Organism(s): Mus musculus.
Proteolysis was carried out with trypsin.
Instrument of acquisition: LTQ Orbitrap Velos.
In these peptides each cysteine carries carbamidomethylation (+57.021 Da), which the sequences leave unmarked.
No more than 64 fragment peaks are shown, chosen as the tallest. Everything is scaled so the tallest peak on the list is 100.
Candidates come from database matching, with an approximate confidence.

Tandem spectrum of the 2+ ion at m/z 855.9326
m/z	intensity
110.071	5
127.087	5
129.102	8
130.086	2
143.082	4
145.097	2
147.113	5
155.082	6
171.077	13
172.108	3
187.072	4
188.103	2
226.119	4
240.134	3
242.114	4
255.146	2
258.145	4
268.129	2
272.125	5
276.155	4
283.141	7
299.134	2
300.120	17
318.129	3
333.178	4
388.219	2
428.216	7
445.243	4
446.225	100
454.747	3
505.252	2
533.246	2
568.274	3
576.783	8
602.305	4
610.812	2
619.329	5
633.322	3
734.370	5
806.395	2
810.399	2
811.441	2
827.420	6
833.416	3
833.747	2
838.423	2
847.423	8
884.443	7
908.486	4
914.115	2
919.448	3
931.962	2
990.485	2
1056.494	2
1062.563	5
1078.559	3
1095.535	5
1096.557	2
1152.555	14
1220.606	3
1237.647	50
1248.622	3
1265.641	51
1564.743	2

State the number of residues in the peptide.
The peptide has 18 residues.

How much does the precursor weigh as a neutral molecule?
That works out to 1709.851 Da: (m/z − 1.00728) × 2.

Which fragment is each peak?
  147.113 y1 +K
  276.155 y2 +E
  333.178 y3 +G
  446.225 y4 +P[+15.9949]
  155.082 b2 +GP
  242.114 b3 +S
  299.134 b4 +G
  602.305 b6 +FR
  827.420 b9 +GPA
  884.443 b10 +G
  1095.535 b12 +PN
  1152.555 b13 +G
  576.783 b13(2+)
  1265.641 b14 +I
  633.322 b14(2+)
  1564.743 b17 +P[+15.9949]GE
  129.102 y1-H2O
  130.086 y1-NH3
  258.145 y2-H2O
  428.216 y4-H2O
  810.399 b9-NH3
  568.274 b13-NH3(2+)
  1248.622 b14-NH3
  127.087 a2
  1237.647 a14
  847.423 parent-NH3(2+)
  143.082 int(P[+15.9949]G-CO)
  171.077 int(P[+15.9949]G)
  187.072 int(GE)
  226.119 int(GPA)
  283.141 int(GPAG)
  300.120 int(P[+15.9949]GE)

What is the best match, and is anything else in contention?
GPSGFRGPAGPNGIP[+15.9949]GEK - highly likely

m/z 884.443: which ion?
Ion b10 is the peak at m/z 884.443: the first 10 residues (GPSGFRGPAG), charge 1+.

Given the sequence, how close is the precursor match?
Calculated m/z 855.9315 implies an error of +1.2 ppm.

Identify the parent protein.
Collagen alpha-1(III) chain (Col3a1, P08121), residues 485 to 502.